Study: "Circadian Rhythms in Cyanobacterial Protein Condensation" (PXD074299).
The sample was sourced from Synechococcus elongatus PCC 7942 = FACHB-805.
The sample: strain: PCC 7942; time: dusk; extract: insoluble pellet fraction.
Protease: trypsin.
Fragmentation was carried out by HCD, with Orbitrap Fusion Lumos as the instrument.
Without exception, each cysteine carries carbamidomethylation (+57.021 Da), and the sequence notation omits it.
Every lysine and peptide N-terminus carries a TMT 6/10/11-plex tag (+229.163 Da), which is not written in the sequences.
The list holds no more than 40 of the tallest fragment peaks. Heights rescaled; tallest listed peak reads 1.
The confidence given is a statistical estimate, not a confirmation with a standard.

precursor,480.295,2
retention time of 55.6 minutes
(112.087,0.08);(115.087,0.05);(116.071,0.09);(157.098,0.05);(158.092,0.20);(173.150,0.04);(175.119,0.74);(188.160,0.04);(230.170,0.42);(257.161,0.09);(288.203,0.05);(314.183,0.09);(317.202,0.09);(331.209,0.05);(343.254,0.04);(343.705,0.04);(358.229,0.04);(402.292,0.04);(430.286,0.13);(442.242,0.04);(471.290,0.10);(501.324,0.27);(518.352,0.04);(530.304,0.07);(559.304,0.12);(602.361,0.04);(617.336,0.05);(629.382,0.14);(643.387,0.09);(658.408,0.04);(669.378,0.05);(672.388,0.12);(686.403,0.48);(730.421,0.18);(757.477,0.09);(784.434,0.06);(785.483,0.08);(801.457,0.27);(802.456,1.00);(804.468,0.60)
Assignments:
y1: 175.119
y3: 331.209
y5: 530.304
y6: 643.387
b1: 317.202
b2: 430.286
b3: 501.324
b4: 629.382
b5: 686.403
y1-NH3: 158.092
y2-NH3: 257.161
y3-NH3: 314.183
y4-NH3: 442.242
b5-NH3: 669.378
a2: 402.292
a5: 658.408
parent-H2O++: 471.290
internal GV: 157.098
imm R-NH3: 112.087
whole tag: 230.170
Best hit: SLAQGVR - very likely, 90%
Molecular formula: C38[13C]4H75N12[15N]O12
Bond coverage: 6 of 6